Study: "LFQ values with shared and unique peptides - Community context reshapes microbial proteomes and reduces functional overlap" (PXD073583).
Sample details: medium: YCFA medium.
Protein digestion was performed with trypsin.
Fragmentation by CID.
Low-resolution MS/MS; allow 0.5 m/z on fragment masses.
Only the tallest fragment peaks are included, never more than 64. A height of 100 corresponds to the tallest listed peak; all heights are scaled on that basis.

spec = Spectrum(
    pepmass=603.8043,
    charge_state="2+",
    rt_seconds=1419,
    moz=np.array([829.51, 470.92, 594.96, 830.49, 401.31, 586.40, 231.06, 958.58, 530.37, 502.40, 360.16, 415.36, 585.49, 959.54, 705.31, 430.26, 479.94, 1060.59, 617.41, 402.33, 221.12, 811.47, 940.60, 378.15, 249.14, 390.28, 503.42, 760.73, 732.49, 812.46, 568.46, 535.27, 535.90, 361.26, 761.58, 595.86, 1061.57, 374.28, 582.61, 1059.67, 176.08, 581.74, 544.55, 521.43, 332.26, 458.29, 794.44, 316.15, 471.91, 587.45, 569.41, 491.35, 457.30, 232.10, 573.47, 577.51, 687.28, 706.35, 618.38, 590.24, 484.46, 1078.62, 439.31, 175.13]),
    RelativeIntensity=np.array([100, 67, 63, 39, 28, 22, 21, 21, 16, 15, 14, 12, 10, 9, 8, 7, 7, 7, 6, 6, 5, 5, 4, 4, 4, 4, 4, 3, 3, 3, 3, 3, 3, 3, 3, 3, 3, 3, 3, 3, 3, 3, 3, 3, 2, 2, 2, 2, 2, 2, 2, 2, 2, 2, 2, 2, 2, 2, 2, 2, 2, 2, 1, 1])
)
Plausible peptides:
  FTEPDDKGGIK (0.99)
Mods: none
Elemental formula: C53H83N13O19
Theoretical neutral mass: 1205.5928 Da
Explained intensity: 76%
Cleavages seen: 8 of 10
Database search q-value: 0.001
Organism: Butyrivibrio fibrisolvens
Neutral mass: 1205.594 Da
Order not shown by the fragments: G8-I10
Fragment annotation:
374.28 → y4
502.40 → y5
617.41 → y6
732.49 → y7
829.51 → y8
415.36 → y8++
958.58 → y9
479.94 → y9++
1059.67 → y10
530.37 → y10++
249.14 → b2
378.15 → b3
705.31 → b6
1060.59 → b10
811.47 → y8-H2O
940.60 → y9-H2O
470.92 → y9-H2O++
231.06 → b2-H2O
360.16 → b3-H2O
457.30 → b4-H2O
687.28 → b6-H2O
221.12 → a2
594.96 → precursor-H2O++
361.26 → b3-H2O isotope
503.42 → y5 isotope
618.38 → y6 isotope
706.35 → b6 isotope
830.49 → y8 isotope
959.54 → y9 isotope
1061.57 → b10 isotope